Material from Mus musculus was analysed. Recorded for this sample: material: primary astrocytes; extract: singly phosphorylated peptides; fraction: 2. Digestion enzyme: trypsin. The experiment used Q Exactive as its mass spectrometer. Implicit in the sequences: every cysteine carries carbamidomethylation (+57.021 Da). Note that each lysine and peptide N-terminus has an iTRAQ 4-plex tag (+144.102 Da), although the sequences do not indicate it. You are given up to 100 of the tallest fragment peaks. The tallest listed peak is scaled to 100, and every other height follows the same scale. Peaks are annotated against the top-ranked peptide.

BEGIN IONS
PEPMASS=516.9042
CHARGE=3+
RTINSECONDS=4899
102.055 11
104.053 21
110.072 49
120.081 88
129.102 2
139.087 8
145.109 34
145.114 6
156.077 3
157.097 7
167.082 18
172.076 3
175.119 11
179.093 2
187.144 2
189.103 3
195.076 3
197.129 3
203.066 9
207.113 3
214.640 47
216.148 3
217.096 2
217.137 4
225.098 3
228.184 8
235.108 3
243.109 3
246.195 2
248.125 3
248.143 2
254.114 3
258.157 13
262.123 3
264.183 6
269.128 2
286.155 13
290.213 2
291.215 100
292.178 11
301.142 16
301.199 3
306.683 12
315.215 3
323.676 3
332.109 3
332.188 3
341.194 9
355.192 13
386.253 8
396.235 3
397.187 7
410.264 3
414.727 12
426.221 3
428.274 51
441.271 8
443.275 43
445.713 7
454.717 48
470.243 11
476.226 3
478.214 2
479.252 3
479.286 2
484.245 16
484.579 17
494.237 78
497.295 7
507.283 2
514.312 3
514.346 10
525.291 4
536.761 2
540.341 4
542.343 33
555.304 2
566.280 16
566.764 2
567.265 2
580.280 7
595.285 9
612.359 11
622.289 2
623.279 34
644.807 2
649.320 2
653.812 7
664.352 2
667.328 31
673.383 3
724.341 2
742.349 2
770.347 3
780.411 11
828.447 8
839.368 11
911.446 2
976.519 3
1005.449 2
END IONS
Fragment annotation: {"291.215": "y(1) +K", "428.274": "y(2) +H", "214.640": "y(2)^2+", "258.157": "y(3)^2+ +S", "612.359": "y(4) +P", "306.683": "y(4)^2+", "292.178": "b(1) +F", "494.237": "b(3) +SD", "623.279": "b(4) +E", "770.347": "b(5) +F", "410.264": "y(2)-H2O", "497.295": "y(3)-H2O", "341.194": "y(5)-H3PO4^2+", "828.447": "y(6)-H3PO4", "414.727": "y(6)-H3PO4^2+", "479.252": "y(7)-H3PO4^2+", "536.761": "y(8)-H3PO4^2+", "580.280": "y(9)-H3PO4^2+", "476.226": "b(3)-H2O", "839.368": "b(6)-H3PO4", "264.183": "a(1)", "595.285": "a(4)", "742.349": "a(5)", "484.245": "parent-H3PO4^3+", "203.066": "SD internal", "225.098": "SH internal", "332.109": "SDE internal", "102.055": "imm. E", "110.072": "imm. H", "120.081": "imm. F", "145.109": "cleaved tag", "484.579": "parent-H3PO4^3+ 13C"}
Proposed sequence: FSDEFS(+79.97)PSHK, confident, 99%
Elemental formula: C61[13C]6H98N15[15N]2O23P
Error: +0.4 ppm
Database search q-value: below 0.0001
Organism: Mus musculus
Measured neutral mass: 1547.691 Da
Stretches of unproven order: S2-D3